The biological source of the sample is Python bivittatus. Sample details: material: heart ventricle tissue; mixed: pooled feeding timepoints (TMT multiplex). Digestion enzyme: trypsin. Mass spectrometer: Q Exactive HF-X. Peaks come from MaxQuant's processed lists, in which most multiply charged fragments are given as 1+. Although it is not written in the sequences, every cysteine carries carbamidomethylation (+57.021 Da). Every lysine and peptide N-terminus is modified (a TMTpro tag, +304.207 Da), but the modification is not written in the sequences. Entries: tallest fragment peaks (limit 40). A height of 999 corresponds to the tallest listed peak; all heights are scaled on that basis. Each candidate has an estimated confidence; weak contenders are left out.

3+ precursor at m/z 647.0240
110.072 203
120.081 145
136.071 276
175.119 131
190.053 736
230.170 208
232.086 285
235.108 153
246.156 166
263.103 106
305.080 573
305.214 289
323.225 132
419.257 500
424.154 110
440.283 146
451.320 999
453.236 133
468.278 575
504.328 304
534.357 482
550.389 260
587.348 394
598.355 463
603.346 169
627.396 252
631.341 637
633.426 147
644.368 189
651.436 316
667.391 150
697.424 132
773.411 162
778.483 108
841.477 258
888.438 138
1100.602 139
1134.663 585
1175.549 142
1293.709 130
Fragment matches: {"451.320": "y1 +K", "550.389": "y2 +V", "651.436": "y3 +T", "419.257": "b1 +N", "587.348": "b3 +PA", "644.368": "b4 +G", "773.411": "b5 +E", "888.438": "b6 +D", "1175.549": "b9 +TAD", "633.426": "y3-H2O", "305.214": "whole tag"}
Suggested sequence: NPAGEDTADITVK - very high, 99%
Modifications: only the fixed ones
Elemental formula: C71[13C]14H141N17[15N]4O29
Mass error: -2.8 ppm
Matched intensity: 31%
Bonds covered: 9 of 12
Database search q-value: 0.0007
Protein match: Myosin-binding protein C, cardiac-type (LOC103059827, A0A9F2QZM3)
Taxon: Python bivittatus